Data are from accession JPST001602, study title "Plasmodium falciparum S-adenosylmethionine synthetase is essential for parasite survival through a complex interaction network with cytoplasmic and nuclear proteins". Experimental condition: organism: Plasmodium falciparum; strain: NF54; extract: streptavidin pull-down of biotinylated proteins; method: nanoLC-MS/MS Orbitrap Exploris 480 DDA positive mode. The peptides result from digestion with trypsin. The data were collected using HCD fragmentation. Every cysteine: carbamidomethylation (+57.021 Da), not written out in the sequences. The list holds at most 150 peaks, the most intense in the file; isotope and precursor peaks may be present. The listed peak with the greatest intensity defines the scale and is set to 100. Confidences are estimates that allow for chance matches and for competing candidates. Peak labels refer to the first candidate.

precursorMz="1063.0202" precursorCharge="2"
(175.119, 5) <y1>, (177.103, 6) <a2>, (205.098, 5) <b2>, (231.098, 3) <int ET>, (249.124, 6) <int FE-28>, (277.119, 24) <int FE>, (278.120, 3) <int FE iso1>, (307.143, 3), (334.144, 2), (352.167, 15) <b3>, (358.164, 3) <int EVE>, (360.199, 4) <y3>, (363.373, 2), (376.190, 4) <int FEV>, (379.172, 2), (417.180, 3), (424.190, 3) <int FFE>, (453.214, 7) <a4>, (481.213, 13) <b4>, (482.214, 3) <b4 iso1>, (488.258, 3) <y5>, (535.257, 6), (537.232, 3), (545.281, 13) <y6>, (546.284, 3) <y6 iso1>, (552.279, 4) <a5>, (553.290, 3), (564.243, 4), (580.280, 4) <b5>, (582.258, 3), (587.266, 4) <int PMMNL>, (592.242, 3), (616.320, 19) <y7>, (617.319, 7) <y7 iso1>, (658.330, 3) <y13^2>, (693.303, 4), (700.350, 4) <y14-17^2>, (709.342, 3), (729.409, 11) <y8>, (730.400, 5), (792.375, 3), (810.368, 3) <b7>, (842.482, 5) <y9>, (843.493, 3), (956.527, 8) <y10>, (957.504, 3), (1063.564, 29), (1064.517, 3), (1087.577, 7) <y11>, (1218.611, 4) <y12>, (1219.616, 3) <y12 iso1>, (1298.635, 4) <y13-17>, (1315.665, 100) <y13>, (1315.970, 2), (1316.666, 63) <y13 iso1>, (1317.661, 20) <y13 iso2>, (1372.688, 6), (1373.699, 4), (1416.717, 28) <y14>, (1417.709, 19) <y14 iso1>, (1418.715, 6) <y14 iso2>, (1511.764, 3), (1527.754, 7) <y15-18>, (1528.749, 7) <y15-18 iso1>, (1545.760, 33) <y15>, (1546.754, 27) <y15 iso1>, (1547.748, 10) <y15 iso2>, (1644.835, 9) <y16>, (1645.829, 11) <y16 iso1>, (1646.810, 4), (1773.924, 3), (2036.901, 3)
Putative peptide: GFFEVETPMMNLIAGGANAR (confidence 0.99)
PTMs: none
Elemental formula: C93H145N25O28S2
Calculated mass: 2124.0132 Da
Precursor mass error: +5.9 ppm
Bonds covered: 16 of 19
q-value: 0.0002
Residues the ladder does not order: G1-F2, G16-A17, N18-A19